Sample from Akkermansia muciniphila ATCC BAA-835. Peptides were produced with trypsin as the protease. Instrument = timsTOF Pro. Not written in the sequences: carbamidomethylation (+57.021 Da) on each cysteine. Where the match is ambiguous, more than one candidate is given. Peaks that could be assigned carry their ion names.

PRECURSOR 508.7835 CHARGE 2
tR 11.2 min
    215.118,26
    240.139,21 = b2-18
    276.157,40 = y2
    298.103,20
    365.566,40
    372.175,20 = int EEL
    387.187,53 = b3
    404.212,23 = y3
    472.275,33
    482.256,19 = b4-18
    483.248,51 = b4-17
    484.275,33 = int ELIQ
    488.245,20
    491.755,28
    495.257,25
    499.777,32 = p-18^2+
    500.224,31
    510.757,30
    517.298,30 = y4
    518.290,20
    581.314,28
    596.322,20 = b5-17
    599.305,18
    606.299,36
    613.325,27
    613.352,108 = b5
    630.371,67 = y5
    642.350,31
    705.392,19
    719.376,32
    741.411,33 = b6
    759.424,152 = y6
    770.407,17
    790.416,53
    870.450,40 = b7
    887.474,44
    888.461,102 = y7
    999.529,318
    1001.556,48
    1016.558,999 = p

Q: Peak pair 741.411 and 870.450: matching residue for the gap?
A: Observed difference: 129.039. Matching residue: glutamate (E). Residue mass: 129.043.

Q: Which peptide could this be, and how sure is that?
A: KEELIQEK
Certainty: 99%

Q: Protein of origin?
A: Multifunctional fusion protein (msrB, B2UQK3), residues 292 to 299.

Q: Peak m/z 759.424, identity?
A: At m/z 759.424: y6, corresponding to the last 6 residues (ELIQEK), charge 1+.

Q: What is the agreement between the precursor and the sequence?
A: The m/z calculates to 508.7848, so the error is -2.5 ppm.

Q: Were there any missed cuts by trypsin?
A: The number of missed sites is 1: after K1.